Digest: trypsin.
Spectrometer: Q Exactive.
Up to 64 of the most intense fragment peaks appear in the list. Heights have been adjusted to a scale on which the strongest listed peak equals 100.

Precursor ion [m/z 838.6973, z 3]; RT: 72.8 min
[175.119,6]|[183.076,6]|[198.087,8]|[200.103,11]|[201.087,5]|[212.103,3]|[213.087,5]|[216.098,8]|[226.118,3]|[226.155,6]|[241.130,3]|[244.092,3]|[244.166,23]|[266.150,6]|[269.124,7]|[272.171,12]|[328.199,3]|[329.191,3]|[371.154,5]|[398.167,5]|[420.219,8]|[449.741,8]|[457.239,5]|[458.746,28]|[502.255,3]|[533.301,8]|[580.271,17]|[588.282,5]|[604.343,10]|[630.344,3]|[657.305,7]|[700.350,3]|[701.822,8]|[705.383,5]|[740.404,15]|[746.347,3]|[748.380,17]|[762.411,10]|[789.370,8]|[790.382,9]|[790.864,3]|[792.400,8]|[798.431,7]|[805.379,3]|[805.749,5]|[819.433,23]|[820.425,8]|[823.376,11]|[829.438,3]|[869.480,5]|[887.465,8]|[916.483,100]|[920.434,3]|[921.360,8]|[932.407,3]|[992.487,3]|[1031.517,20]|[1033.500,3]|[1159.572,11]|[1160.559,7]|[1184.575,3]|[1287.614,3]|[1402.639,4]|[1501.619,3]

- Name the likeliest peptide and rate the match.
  {"AQKEMS(ph)PS(ph)PPAAQDPGGTALSSAR": "confident"}

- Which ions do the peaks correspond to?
  - y1, 175.12
- y4, 420.22
- y5, 533.30
- y6, 604.34
- y7, 705.38
- y8, 762.41
- y9, 819.43
- y10, 916.48
- y10(2+), 458.75
- y11, 1031.52
- y12, 1159.57
- y16(2+), 748.38
- b2, 200.10
- b3, 328.20
- b4, 457.24
- b5, 588.28
- y10-H2O(2+), 449.74
- b2-NH3, 183.08
- b6-H3PO4, 657.31
- b8-H3PO4, 921.36
- int GGT-H2O, 198.09
- int PGG, 212.10
- int DP, 213.09
- int GGT, 216.10
- int QD, 244.09
- int PPA, 266.15
- int QDPG, 398.17
- int PPAAQD, 580.27

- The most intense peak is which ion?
  The m/z 916.483 peak is y10, meaning the last 10 residues (PGGTALSSAR), charge 1+.

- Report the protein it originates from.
  Centrosomal protein 170B (CEP170B, A0A5F8ASP4, Macaca mulatta), residues 1033 to 1056; it is shared, with other genes numbering 2.